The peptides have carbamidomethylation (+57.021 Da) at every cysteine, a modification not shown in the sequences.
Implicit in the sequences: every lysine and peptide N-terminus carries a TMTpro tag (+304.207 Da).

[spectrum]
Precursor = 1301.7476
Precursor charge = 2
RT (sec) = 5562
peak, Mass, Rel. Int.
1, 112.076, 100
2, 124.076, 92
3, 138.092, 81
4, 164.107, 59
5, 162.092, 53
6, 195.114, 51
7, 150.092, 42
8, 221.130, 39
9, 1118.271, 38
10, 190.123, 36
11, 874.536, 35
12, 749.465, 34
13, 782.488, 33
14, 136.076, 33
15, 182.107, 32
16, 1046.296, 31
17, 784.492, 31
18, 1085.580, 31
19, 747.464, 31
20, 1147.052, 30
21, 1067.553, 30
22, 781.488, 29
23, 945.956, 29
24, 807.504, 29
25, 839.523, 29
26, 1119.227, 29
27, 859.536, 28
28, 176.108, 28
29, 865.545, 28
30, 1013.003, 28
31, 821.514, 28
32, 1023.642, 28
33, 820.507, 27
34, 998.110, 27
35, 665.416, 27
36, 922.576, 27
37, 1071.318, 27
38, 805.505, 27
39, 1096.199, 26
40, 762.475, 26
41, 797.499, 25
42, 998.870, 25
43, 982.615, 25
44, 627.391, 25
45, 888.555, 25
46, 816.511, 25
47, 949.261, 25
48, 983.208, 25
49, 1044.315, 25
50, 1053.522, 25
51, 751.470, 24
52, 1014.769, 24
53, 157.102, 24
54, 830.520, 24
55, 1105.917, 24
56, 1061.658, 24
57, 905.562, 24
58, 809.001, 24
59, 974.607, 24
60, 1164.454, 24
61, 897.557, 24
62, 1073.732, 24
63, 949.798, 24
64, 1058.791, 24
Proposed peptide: unassigned
Neutral mass: 2601.481 Da

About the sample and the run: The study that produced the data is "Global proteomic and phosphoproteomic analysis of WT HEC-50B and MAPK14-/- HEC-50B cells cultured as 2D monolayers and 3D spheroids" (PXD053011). The specimen is from Homo sapiens. Conditions of this sample: strain: HEC-50B; material: cells; time: 12 days culture; extract: phosphopeptides (Fe-NTA enrichment); mixed conditions: wild type and MAPK14 knockout, 2D monolayer and 3D spheroid; fraction: 3. Proteolysis: trypsin. MS2 spectra: HCD, acquired on Orbitrap Exploris 480.